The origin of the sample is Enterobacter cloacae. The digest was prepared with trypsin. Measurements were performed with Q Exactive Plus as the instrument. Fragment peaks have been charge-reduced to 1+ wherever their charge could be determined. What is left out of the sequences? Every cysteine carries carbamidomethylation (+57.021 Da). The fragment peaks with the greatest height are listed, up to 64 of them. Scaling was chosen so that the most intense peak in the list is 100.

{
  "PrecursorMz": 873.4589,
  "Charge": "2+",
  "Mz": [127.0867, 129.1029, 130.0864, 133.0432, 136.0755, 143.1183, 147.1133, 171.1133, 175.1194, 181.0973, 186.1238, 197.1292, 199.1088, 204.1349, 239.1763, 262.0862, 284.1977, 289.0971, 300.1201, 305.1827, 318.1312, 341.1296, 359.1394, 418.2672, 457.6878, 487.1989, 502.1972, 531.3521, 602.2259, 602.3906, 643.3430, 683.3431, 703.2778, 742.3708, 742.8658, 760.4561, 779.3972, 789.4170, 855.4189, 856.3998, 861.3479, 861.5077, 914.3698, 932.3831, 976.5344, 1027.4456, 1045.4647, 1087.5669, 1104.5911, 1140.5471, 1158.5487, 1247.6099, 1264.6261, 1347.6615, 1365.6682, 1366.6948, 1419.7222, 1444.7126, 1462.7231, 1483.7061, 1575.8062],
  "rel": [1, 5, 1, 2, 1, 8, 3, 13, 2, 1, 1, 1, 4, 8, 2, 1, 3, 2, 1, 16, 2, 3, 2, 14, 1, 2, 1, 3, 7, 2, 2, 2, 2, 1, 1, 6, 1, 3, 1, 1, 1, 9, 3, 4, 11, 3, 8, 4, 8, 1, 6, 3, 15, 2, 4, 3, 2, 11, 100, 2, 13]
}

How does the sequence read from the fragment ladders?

A neutral mass of 1744.903 Da follows from the precursor at m/z 873.4589 with charge 2+.

y ladder, read from the C-terminal end, beginning with water plus a proton (19.018):
y1 147.1133: +128.0955 = K
y2 204.1349: +57.0216 = G
y3 305.1827: +101.0478 = T
y4 418.2672: +113.0845 = L/I
y5 531.3521: +113.0849 = L/I
y6 602.3906: +71.0385 = A
y8 760.4561: +158.0655 = a gap (could be A + S, or G + T, in either order)
y9 861.5077: +101.0516 = T
y10 976.5344: +115.0267 = D
y11 1104.5911: +128.0567 = Q
y12 1264.6261: +160.0350 = C(+57.02)
y13 1365.6682: +101.0421 = T
y14 1462.7231: +97.0549 = P
y15 1575.8062: +113.0831 = L/I
Intact peptide (MH+) less the final y ion: 170.10 = a gap (could be A + V, or G + L/I, in either order)

b series, read from the N-terminus, starting from a proton (1.007):
b2 171.1133: +170.1060 = a gap (could be A + V, or G + L/I, in either order)
b3 284.1977: +113.0844 = L/I

Result: <gap 170.1060>LPTCQDT<gap 158.0655>ALLTGK, incomplete where a mass is shown. L stands for leucine or isoleucine, which have the same mass.

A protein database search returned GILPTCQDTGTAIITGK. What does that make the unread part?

- GI: calculated 170.106, observed 170.1060
- GT: calculated 158.069, observed 158.0655
The whole peptide comes to 1744.903 Da, against 1744.903 measured.

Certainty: 0.99
Explained peaks: 129.10 -> y(1)-H2O, 130.09 -> y(1)-NH3, 133.04 -> C(cam) immonium, 143.12 -> a(2), 147.11 -> y(1), 171.11 -> b(2), 181.10 -> int. PT-H2O, 186.12 -> y(2)-H2O, 199.11 -> int. PT, 204.13 -> y(2), 262.09 -> int. TC, 284.20 -> b(3), 289.10 -> int. CQ, 305.18 -> y(3), 341.13 -> int. PTC-H2O, 359.14 -> int. PTC, 418.27 -> y(4), 487.20 -> int. PTCQ, 531.35 -> y(5), 602.23 -> int. PTCQD, 602.39 -> y(6), 683.34 -> y(13)(2+), 703.28 -> int. PTCQDT, 760.46 -> y(8), 779.40 -> y(15)-H2O(2+), 861.51 -> y(9), 976.53 -> y(10), 1087.57 -> y(11)-NH3, 1104.59 -> y(11), 1264.63 -> y(12), 1347.66 -> y(13)-H2O, 1365.67 -> y(13), 1444.71 -> y(14)-H2O, 1462.72 -> y(14), 1575.81 -> y(15)